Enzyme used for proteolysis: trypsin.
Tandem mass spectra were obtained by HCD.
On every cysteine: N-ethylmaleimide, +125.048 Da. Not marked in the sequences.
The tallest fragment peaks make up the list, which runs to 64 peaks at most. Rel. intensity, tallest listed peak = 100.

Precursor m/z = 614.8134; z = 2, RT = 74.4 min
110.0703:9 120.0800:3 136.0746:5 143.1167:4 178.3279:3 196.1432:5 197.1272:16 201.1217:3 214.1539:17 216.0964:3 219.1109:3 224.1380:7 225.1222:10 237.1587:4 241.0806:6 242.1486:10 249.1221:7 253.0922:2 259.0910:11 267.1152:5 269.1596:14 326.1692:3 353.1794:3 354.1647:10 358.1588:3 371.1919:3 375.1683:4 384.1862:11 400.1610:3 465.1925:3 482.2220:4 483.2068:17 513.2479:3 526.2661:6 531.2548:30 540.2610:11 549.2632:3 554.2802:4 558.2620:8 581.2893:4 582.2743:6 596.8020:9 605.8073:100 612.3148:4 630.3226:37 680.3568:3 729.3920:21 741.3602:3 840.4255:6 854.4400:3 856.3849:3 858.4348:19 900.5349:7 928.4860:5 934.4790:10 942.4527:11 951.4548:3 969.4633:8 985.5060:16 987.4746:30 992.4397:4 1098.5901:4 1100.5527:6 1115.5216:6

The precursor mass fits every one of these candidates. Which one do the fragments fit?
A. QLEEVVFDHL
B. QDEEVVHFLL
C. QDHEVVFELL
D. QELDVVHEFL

QLEEVVFDHL, candidate A.

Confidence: 99%
Ions assigned: 269.1596 y2, 384.1862 y3, 531.2548 y4, 630.3226 y5, 729.3920 y6, 858.4348 y7, 987.4746 y8, 1100.5527 y9, 242.1486 b2, 371.1919 b3, 549.2632 b9++, 513.2479 y4-H2O, 612.3148 y5-H2O, 840.4255 y7-H2O, 969.4633 y8-H2O, 224.1380 b2-H2O, 225.1222 b2-NH3, 353.1794 b3-H2O, 354.1647 b3-NH3, 482.2220 b4-H2O, 483.2068 b4-NH3, 581.2893 b5-H2O, 582.2743 b5-NH3, 680.3568 b6-H2O, 942.4527 b8-H2O, 540.2610 b9-H2O++, 214.1539 a2, 605.8073 parent-H2O++, 241.0806 EE-H2O internal, 253.0922 DH internal, 259.0910 EE internal, 358.1588 EEV internal, 400.1610 FDH internal, 110.0703 imm H, 120.0800 imm F